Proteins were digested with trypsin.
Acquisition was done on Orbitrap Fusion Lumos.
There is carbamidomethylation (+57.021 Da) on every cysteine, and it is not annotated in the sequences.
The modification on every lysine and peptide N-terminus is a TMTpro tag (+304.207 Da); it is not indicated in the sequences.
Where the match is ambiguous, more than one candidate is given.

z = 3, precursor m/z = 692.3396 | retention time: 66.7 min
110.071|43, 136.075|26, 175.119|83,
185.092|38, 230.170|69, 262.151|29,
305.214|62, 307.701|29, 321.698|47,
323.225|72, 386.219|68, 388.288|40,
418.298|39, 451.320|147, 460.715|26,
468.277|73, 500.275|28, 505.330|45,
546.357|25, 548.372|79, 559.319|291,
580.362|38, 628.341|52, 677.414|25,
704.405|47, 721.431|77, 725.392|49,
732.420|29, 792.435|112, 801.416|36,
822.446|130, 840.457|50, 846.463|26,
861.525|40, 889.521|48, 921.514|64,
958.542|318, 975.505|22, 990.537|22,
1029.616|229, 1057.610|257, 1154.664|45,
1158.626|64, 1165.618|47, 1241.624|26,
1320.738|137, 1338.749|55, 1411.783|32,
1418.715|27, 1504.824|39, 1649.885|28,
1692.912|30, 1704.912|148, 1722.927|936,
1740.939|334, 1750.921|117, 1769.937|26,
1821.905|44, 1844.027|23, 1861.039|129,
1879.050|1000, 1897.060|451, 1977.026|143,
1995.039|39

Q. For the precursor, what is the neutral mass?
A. By the relation M = (m/z − 1.00728) × 3, M is 2073.997 Da.

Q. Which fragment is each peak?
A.
175.119  y1+
262.151  y2+
559.319  y5+
460.715  y8++
468.277  b1+
721.431  b3+
889.521  b5+
628.341  y6-H3PO4+
725.392  y7-H3PO4+
822.446  y8-H3PO4+
921.514  y9-H3PO4+
704.405  b3-NH3+
958.542  b6-H3PO4+
1057.610  b7-H3PO4+
1154.664  b8-H3PO4+
1418.715  b10-H3PO4+
861.525  a5+
136.075  Imm-Y
305.214  tag ion

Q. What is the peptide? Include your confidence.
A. YPRPAS(ph)VPPS(ph)PSLSR
Assignment confidence: very high

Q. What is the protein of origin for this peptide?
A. Glycogen [starch] synthase, muscle (Gys1, Q9Z1E4), residues 636 to 650.

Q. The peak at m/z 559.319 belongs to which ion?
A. The m/z 559.319 peak is y5+, meaning the last 5 residues (PSLSR), charge 1+.

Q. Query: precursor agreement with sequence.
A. Taking 692.3398 as the calculated m/z, the error equals -0.2 ppm.

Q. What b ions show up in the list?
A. b1, b3 and b5.